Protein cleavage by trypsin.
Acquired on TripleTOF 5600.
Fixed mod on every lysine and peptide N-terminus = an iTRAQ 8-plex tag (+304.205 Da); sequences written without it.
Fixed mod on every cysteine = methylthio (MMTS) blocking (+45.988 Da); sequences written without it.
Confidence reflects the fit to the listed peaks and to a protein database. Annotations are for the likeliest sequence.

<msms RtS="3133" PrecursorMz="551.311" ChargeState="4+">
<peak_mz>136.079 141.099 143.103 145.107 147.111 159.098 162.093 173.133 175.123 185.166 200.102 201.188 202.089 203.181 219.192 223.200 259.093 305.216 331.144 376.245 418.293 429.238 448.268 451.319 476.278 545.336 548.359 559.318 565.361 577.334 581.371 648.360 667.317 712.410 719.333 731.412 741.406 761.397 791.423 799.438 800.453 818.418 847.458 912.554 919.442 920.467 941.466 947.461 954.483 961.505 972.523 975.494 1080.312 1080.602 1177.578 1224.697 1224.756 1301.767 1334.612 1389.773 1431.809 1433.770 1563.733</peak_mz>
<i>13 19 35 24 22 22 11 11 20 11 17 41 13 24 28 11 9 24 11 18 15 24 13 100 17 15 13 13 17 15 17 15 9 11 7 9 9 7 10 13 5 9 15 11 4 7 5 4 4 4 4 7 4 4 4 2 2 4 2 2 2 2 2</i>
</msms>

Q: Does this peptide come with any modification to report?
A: The answer is no.

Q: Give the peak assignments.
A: 451.319 = y1, 565.361 = y2, 912.554 = y5, 476.278 = b2, 648.360 = b4, 847.458 = b6, 448.268 = y5-17^2, 559.318 = b3-18, 331.144 = int AQM, 305.216 = tag ion

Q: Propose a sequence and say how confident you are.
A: GNTAAQMAQILSFNK
ID confidence: 99%

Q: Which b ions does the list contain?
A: b2, b4 and b6.

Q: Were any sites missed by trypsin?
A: The peptide contains none.

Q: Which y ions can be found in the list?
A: y1, y2 and y5.